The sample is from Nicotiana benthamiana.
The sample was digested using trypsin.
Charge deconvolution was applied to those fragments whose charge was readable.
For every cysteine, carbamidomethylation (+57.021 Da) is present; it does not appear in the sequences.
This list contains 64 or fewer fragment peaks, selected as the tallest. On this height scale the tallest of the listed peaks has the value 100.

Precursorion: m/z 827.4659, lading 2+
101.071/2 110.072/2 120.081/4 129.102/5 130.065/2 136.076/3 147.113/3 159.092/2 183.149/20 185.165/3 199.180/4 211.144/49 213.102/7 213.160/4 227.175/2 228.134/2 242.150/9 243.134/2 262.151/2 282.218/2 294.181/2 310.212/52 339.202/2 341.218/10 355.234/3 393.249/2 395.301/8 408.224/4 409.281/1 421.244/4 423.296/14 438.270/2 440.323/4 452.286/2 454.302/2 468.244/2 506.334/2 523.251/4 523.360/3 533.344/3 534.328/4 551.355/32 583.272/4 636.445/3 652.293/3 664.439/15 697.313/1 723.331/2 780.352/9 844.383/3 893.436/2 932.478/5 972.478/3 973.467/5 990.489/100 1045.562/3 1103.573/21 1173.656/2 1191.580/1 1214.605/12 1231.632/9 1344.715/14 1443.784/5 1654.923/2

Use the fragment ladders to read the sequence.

Since the precursor at m/z 827.4659 has charge 2+, its neutral mass is 1652.917 Da.

y series, read from the C-terminus, beginning at water plus a proton (19.018):
y1 147.113: +128.095 = K
y2 294.181: +147.068 = F
y3 408.224: +114.043 = N
y4 523.251: +115.027 = D
y5 652.293: +129.042 = E
y6 723.331: +71.038 = A
y7 780.352: +57.021 = G
y8 893.436: +113.084 = L/I
y9 990.489: +97.053 = P
y10 1103.573: +113.084 = L/I
y11 1231.632: +128.059 = Q
y12 1344.715: +113.083 = L/I
y13 1443.784: +99.069 = V
Between the last y ion and the whole peptide (MH+): 210.14 = a gap consistent with L/I + P

From the N-terminus, the b series, with one proton (1.007) as its origin:
b2 211.144: +210.137 = a gap consistent with L/I + P
b3 310.212: +99.068 = V
b4 423.296: +113.084 = L/I
b5 551.355: +128.059 = Q
b6 664.439: +113.084 = L/I

Together the steps give [gap 210.137]VLQLPLGAEDNFK, with each open stretch written as its mass. Leu and Ile weigh the same, so both are written L.

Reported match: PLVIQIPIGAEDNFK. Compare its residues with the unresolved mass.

PL accounts for the 210.137 gap (calc. 210.137).
Calculated mass 1652.914 Da; observed 1652.917 Da.

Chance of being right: 99%
Labelled peaks: 990.489 y9 | 310.212 b3 | 211.144 b2 | 551.355 b5 | 1103.573 y10 | 183.149 a2 | 664.439 b6 | 1344.715 y12 | 423.296 b4 | 1214.605 y11-NH3 | 341.218 int. VIQ | 242.150 int. IQ | 780.352 y7 | 1231.632 y11 | 395.301 a4 | 1443.784 y13 | 129.102 y1-H2O | 973.467 y9-NH3 | 120.081 imm. F | 534.328 b5-NH3 | 583.272 int. PIGAED | 408.224 y3 | 213.160 int. LV | 523.251 y4 | 185.165 int. LV-CO | 147.113 y1 | 972.478 y9-H2O | 355.234 int. IQI | 523.360 a5 | 533.344 b5-H2O | 652.293 y5 | 636.445 a6 | 101.071 imm. Q | 454.302 int. LVIQ | 893.436 y8 | 468.244 int. PIGAE | 452.286 int. IQIP | 294.181 y2 | 339.202 int. QIP | 723.331 y6 | 282.218 a3